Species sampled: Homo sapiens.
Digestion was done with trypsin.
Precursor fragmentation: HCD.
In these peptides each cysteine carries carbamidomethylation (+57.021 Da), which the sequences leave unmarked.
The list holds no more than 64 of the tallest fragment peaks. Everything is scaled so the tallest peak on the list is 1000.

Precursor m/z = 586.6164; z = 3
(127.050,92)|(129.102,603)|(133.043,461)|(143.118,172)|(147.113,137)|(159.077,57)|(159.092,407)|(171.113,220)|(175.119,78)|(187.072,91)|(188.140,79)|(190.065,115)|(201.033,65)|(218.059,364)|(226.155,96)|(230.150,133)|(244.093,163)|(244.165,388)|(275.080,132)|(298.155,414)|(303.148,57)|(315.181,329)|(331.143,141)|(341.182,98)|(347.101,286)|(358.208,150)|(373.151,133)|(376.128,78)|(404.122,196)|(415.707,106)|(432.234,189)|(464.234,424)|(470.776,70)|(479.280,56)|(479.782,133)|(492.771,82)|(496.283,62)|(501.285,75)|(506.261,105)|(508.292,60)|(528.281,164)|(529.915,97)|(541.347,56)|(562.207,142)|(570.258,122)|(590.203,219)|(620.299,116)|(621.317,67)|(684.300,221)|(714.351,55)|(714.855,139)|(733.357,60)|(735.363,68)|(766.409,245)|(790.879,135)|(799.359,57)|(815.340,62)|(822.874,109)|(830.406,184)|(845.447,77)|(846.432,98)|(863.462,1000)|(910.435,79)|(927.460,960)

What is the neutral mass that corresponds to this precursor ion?
1756.827 Da. Working: subtract the proton mass 1.00728 from the m/z, then multiply by 3.

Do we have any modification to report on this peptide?
Yes, namely oxidation on M10.

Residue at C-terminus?
Residue: lysine (K).

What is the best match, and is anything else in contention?
IGCGEWKPPM(+15.99)IDNPK
Match probability: 99%
Lower-ranked matches: nothing close

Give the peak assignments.
y8-64 at 863.462; y8 at 927.460; y1-18 at 129.102; imm C(cam) at 133.043; y8^2 at 464.234; imm W at 159.092; y2 at 244.165; int(CGE) at 347.101; y7-64 at 766.409; int(PPM(+15.99)IDN) at 684.300; b2 at 171.113; int(GCGE) at 404.122; y8-64^2 at 432.234; y7 at 830.406; a2 at 143.118; y9^2 at 528.281; y3 at 358.208; b3 at 331.143; y1 at 147.113; y14-64^2 at 790.879; int(GEW) at 373.151; int(GCG) at 275.080; int(PPM(+15.99)ID) at 570.258; y14^2 at 822.874; y7^2 at 415.707; y3-17 at 341.182; y13^3 at 529.915; y2-18 at 226.155; y10^2 at 621.317; y9-64^2 at 496.283; y6 at 733.357; a3 at 303.148; y12^2 at 714.351